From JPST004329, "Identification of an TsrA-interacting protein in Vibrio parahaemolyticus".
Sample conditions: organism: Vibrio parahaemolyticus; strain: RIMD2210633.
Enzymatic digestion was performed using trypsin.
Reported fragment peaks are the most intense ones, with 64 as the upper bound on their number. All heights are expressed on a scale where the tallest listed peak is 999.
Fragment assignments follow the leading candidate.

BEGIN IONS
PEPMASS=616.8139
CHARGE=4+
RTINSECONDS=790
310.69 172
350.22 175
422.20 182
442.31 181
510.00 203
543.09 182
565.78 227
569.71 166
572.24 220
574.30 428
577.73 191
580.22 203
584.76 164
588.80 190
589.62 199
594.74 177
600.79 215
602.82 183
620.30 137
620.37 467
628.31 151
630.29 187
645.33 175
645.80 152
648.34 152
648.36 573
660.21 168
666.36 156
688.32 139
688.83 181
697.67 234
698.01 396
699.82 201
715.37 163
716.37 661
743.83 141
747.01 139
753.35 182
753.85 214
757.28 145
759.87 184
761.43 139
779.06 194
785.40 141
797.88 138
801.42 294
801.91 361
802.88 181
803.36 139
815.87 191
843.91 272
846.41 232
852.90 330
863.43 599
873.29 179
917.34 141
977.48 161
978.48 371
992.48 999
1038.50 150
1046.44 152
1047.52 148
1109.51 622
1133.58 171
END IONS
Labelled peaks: 574.30: y5, 645.33: y6 +A, 716.37: y7 +A, 863.43: y8 +F, 992.48: y9 +E, 600.79: y11++ +AH, 802.88: y15++, 977.48: y18++ +HIV, 697.67: y19+++ +H, 648.36: b5, 761.43: b6 +I, 801.42: b14++, 628.31: y6-NH3, 846.41: y8-NH3, 699.82: y13-H2O++, 743.83: y14-NH3++, 620.37: a5, 698.01: y19+++ 13C
Proposed peptide: LLFHHIVTSESAHEFAANGIDR (confident)
Mods: none
Calculated mass: 2463.2295 Da
Bonds covered: 11 of 21
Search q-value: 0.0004
Stretches of unproven order: L1-F3, T8-S11, A12-H13, N18-R22